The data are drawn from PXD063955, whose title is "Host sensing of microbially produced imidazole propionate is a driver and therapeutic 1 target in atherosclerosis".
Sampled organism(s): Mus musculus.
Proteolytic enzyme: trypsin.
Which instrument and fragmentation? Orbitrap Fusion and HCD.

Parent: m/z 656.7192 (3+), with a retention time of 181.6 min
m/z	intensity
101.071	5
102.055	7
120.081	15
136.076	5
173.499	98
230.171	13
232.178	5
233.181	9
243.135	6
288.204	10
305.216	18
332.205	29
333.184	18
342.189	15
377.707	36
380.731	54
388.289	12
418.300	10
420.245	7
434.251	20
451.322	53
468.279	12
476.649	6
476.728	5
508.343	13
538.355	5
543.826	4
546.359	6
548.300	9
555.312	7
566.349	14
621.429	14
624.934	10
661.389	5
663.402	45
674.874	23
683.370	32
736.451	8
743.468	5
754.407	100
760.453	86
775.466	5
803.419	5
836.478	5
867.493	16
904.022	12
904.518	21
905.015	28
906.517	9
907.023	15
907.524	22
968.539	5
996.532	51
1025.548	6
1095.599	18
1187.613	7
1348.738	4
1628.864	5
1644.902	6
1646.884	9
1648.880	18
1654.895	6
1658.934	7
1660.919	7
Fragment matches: 754.407: b4 | 760.453: y4 | 380.731: y4++ | 451.322: y1 | 996.532: b6 | 663.402: y3 | 683.370: b3 | 332.205: y3++ | 1095.599: b7 | 305.216: tag ion | 867.493: b5 | 566.349: y2 | 468.279: b1 | 555.312: b2 | 102.055: immonium E | 243.135: internal-IE | 136.076: immonium Y | 101.071: immonium Q | 968.539: a6
Peptide candidates:
* (+304.21)-YSQAIEVLPPDK(+304.21) (90%)
Modifications: a TMTpro tag on the N-terminus and a TMTpro tag on K12 | Molecular formula: C78[13C]14H148N16[15N]4O26 | Bond coverage: 11 of 11 | Protein's organism: Mus musculus | Precursor neutral mass: 1967.136 Da | Residues the ladder does not order: none